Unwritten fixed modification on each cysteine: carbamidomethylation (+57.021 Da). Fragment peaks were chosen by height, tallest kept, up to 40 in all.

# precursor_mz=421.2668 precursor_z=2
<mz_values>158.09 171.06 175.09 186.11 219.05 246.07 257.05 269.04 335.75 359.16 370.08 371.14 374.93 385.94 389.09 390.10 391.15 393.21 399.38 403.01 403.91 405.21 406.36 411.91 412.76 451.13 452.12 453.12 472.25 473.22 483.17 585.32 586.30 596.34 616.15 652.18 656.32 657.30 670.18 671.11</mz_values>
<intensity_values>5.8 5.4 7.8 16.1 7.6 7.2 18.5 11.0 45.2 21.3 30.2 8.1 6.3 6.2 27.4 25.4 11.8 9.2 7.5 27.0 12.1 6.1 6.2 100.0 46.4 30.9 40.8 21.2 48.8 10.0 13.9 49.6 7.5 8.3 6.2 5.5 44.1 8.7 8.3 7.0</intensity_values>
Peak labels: 175.09 y1+, 246.07 y2+, 359.16 y3+, 472.25 y4+, 585.32 y5+, 656.32 y6+, 186.11 b2+, 257.05 b3+, 370.08 b4+, 483.17 b5+, 596.34 b6+, 411.91 precursor-H2O++, 371.14 b4+ isotope, 473.22 y4+ isotope, 586.30 y5+ isotope, 657.30 y6+ isotope
Interpretation: NAALLLAR (confidence 0.99)
Modified residues: none
Chemical formula: C37H68N12O10
Mass error: +1.1 ppm
Share of listed intensity explained: 51%
Backbone bonds with an ion: 6 of 7
Measured neutral mass: 840.519 Da
Order taken from the database: N1-A2

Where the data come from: The origin of the sample is Escherichia coli. Recorded for this sample: method: C18 nanoLC, Orbitrap Fusion Lumos, positive mode, DDA CID. The proteins underwent trypsin digestion. Fragmentation = CID. Fragments were measured at unit resolution, so match them within 0.5 m/z.